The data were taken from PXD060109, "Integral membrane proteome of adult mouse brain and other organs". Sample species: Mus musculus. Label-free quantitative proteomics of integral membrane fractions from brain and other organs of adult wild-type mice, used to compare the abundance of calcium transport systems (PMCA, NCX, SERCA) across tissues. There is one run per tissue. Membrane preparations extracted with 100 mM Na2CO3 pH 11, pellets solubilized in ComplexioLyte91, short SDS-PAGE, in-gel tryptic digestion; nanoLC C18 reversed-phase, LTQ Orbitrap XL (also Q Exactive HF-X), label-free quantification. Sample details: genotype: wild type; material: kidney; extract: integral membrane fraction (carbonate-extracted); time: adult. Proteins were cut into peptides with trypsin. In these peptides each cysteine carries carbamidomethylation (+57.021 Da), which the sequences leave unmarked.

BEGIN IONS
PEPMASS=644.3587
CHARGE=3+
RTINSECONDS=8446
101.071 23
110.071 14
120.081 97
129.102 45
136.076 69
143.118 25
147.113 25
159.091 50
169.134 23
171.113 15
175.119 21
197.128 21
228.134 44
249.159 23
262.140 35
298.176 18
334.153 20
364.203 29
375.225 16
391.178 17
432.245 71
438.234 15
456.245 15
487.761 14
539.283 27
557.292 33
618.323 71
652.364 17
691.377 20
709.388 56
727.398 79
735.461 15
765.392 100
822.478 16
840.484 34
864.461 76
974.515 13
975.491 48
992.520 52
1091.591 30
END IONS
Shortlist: {"PVTSATLGIVQVFWGLDK": "very high"}
Mods: none
Theoretical neutral mass: 1930.0564 Da
Source protein: V-type proton ATPase catalytic subunit A (Atp6v1a, P50516)
Protein's organism: Mus musculus
Measured neutral mass: 1930.054 Da
Residues whose order the peaks leave open: P1-V2, S4-A5, L7-G8
Peak labels: 101.071 imm(Q), 120.081 imm(F), 129.102 y1-H2O, 143.118 int LG-CO, 147.113 y1, 159.091 imm(W), 169.134 a2, 171.113 int LG, 197.128 b2, 228.134 int VQ, 262.140 y2, 298.176 b3, 334.153 int FW, 375.225 y3, 391.178 int FWG, 432.245 y4, 438.234 b5-H2O, 456.245 b5, 487.761 y8-H2O²⁺, 539.283 b6-H2O, 557.292 b6, 618.323 y5, 652.364 b7-H2O, 709.388 b8-H2O, 727.398 b8, 765.392 y6, 822.478 b9-H2O, 840.484 b9, 864.461 y7, 974.515 y8-H2O, 975.491 y8-NH3, 992.520 y8, 1091.591 y9